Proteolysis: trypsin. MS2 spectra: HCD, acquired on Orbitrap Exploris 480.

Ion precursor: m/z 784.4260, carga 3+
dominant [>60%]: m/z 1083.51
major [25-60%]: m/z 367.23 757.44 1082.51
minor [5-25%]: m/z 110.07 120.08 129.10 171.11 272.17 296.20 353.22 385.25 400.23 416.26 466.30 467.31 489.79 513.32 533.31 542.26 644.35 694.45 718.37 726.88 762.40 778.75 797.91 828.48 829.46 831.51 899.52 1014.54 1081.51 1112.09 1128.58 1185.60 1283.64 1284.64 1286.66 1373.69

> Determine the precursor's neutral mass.
2350.256 Da, which is the difference m/z − 1.00728 multiplied by 3.

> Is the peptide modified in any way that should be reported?
None to report.

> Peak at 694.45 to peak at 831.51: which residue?
For a gap of 137.06, the match is histidine (H), with residue mass 137.06.

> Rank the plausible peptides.
1. KPIEIIHFSTGNDAALMLQPR | 99%

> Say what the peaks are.
imm(H): 110.07
imm(F): 120.08
y2: 272.17
y3: 400.23
b7++: 416.26
b8++: 489.79
y4: 513.32
b9++: 533.31
y5: 644.35
b6: 694.45
b13-NH3++: 718.37
b13++: 726.88
y6: 757.44
b14++: 762.40
precursor-NH3+++: 778.75
b15++: 797.91
y7: 828.48
b7: 831.51
y8: 899.52
y9: 1014.54
y20++: 1112.09
y10: 1128.58
y11: 1185.60
y12: 1286.66
y13: 1373.69

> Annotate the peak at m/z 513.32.
m/z 513.32 is assigned as y4, that is, the last 4 residues (LQPR), charge 1+.

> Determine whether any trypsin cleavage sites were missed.
It has none.

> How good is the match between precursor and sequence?
Error +4.0 ppm vs. calculated m/z 784.4229.